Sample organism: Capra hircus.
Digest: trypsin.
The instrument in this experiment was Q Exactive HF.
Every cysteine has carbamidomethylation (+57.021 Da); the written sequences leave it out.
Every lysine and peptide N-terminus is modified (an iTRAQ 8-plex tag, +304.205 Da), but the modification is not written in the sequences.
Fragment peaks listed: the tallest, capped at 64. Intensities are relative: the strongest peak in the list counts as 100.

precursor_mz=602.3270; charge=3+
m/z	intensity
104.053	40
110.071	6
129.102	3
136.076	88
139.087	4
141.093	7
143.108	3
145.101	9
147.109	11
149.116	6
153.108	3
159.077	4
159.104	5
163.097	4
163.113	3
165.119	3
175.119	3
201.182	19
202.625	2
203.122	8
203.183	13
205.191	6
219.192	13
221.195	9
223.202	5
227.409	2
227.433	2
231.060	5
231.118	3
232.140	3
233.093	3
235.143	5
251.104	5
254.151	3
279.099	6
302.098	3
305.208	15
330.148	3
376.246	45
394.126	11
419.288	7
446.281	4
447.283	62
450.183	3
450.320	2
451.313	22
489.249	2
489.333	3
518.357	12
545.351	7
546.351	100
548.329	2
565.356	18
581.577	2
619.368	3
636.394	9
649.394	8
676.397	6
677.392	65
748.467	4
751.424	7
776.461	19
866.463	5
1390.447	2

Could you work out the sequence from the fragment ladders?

The precursor appears at m/z 602.3270 with charge 3+; its neutral mass is 1803.959 Da.

From the C-terminus, the y series, with water plus one proton (19.018) as its origin:
y1 451.313: +432.295 = K(+304.21)
y2 565.356: +114.043 = N
y3 636.394: +71.038 = A
y4 751.424: +115.030 = D
Spacing between the final y ion and MH+: 1053.54 = unidentified residues

The b ions, taken from the N-terminus, build up from a proton (1.007):
b1 376.246: +375.239 = A with the terminal +304.21
b2 447.283: +71.037 = A
b3 546.351: +99.068 = V
b4 677.392: +131.041 = M
b5 776.461: +99.069 = V

From b 776.461, y 751.424 and the neutral mass: 278.09 = a gap that could be D + Y, or M + M(+15.99)

From these steps alone: AAVMV[278.09]DANK.

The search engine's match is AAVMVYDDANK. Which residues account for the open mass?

Gap 278.09 -> YD (278.090)
Total: 1803.965 Da calculated, 1803.959 Da from the precursor.

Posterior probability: 99%
Explained peaks:
m/z 104.053: immonium M
m/z 136.076: immonium Y
m/z 231.060: internal DD
m/z 302.098: internal DDA
m/z 305.208: tag ion
m/z 376.246: b1
m/z 419.288: a2
m/z 447.283: b2
m/z 451.313: y1
m/z 518.357: a3
m/z 546.351: b3
m/z 548.329: y2-17
m/z 565.356: y2
m/z 619.368: y3-17
m/z 636.394: y3
m/z 649.394: a4
m/z 677.392: b4
m/z 748.467: a5
m/z 751.424: y4
m/z 776.461: b5